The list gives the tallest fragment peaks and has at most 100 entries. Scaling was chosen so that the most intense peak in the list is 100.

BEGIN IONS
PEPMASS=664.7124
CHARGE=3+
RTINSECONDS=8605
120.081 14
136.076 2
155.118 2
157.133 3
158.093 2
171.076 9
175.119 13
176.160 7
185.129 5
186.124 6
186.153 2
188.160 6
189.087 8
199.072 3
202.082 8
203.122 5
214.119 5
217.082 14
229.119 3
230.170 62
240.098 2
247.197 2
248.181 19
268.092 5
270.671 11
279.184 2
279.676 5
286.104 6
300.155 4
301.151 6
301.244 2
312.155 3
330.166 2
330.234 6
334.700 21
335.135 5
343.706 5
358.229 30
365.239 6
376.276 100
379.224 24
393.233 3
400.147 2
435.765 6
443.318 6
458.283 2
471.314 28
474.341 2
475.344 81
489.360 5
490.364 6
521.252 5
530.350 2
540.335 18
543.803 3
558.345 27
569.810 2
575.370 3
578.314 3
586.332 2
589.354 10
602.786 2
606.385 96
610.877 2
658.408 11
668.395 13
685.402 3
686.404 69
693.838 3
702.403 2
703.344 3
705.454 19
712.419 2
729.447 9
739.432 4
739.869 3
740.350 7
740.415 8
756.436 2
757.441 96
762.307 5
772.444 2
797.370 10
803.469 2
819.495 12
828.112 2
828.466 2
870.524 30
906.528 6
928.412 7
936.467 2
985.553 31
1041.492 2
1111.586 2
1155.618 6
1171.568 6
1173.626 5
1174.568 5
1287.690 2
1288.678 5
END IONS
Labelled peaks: 157.133: internal AL-CO, 171.076: internal TS-H2O, 185.129: internal AL, 186.124: internal NV-CO, 189.087: internal TS, 199.072: internal DT-H2O, 202.082: internal SN, 214.119: internal NV, 217.082: internal DT, 229.119: internal LD, 230.170: cleaved tag, 300.155: internal ALD, 301.151: internal SNV, 312.155: internal LDT-H2O, 330.166: internal LDT, 330.234: a1, 358.229: b1, 376.276: y1, 443.318: a2, 471.314: b2, 475.344: y2, 530.350: a3, 540.335: b3-H2O, 558.345: b3, 589.354: y3-NH3, 606.385: y3, 658.408: a4, 668.395: b4-H2O, 686.404: b4, 705.454: y4, 729.447: a5, 739.432: b5-H2O, 740.415: b5-NH3, 757.441: b5, 819.495: y5, 870.524: b6, 906.528: y6, 985.553: b7, 1155.618: b9-H2O, 1173.626: b9
Sequence: (+229.16)-QLSQALDTSNVMVK(+229.16)
Chance of being right: 0.99
Modified residues: a TMT 6/10/11-plex tag on the N-terminus and a TMT 6/10/11-plex tag on K14
Chemical formula: C80[13C]8H152N20[15N]2O27S
Calculated mass: 1991.1127 Da
Precursor mass error: +1.3 ppm
Bond coverage: 13 of 13
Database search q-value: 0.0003
Order not fixed by the main ion series: none

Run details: This sample is of Homo sapiens origin. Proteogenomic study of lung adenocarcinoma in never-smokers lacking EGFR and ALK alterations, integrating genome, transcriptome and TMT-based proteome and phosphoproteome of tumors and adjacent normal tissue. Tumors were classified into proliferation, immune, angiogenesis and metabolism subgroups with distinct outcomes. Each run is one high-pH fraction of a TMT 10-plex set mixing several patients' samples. The sample: material: lung tissue; clinical group: never-smoker lung adenocarcinoma without EGFR or ALK alteration; extract: tryptic peptides, high-pH reversed-phase fraction, global proteome; fraction: 6. Protein digestion was performed with trypsin. Spectra were acquired by HCD fragmentation; the instrument was Q Exactive.